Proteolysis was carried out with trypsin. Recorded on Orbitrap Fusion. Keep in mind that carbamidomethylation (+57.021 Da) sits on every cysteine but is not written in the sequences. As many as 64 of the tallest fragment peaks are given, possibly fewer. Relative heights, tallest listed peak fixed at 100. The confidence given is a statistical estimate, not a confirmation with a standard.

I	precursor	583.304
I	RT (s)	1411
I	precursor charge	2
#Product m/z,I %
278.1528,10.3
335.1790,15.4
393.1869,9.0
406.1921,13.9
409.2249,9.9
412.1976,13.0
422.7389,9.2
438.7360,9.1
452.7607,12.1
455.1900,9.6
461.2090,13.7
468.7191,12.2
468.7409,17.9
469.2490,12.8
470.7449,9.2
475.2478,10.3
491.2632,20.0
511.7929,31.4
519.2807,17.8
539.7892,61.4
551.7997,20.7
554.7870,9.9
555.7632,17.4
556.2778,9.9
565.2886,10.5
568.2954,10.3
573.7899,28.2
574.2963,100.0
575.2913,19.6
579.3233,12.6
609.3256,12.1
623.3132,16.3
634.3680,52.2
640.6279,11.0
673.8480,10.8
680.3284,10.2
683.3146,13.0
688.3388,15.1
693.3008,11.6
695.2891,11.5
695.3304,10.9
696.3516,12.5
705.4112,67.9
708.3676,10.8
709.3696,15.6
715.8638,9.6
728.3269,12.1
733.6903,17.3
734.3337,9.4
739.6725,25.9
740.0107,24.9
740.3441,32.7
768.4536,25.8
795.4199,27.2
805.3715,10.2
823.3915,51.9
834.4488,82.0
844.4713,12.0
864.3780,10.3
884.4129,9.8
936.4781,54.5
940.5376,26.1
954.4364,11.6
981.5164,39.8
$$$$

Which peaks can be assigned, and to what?
y5 = 634.3680 | y6 = 705.4112 | y7 = 834.4488 | y8 = 981.5164 | y8^2+ = 491.2632 | y9^2+ = 539.7892 | b4 = 461.2090 | precursor-H2O^2+ = 574.2963

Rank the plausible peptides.
SPFEASIMKR
Certainty: 0.99